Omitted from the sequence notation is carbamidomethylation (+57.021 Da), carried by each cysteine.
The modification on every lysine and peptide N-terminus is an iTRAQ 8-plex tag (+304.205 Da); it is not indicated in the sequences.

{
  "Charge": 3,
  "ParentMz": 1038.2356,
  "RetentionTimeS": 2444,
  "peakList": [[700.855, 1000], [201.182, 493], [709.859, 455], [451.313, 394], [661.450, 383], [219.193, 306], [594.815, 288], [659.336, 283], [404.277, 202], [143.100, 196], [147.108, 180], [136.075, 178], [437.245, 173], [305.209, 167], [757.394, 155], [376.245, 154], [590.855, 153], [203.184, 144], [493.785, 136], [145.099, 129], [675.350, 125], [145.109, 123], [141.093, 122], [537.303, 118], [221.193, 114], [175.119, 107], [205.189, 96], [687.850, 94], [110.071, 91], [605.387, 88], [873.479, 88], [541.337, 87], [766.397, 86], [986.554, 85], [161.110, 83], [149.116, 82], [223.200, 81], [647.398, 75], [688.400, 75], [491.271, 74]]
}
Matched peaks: 700.855 b_10-H2O 2+, 709.859 b_10 2+, 451.313 y_1, 661.450 y_3, 594.815 b_8 2+, 659.336 b_9 2+, 404.277 b_1, 136.075 imm. Y, 437.245 b_5 2+, 305.209 whole tag, 757.394 b_11-H2O 2+, 493.785 b_6 2+, 537.303 b_7 2+, 110.071 imm. H, 873.479 b_5, 541.337 b_2, 766.397 b_11 2+, 986.554 b_6, 688.400 b_3
Call: VHFANISDETIIAYVDTEEPLK (confidence 90%)
Modifications: only the fixed ones
Molecular formula: C127[13C]14H222N32[15N]2O44
Error: +8.4 ppm
Share of listed intensity explained: 60%
Protein: Nucleoside triphosphate pyrophosphatase (MAE_24240, B0JH94)
Protein's organism: Microcystis aeruginosa
Neutral mass: 3111.685 Da

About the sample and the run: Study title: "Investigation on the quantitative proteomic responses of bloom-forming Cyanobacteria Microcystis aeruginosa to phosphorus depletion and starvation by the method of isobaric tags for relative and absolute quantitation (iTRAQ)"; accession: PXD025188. The material is from Microcystis aeruginosa. Recorded for this sample: strain: FACHB-905; material: cells; medium: BG-11 with varied phosphorus; time: 7 days; mixed conditions: phosphorus 5.4 mg/L (2 replicates), 0.054 mg/L (3 replicates), 0 mg/L (3 replicates); fraction: SCX fraction 10. Proteins were cut into peptides with trypsin. MS2 spectra: HCD, acquired on Q Exactive HF.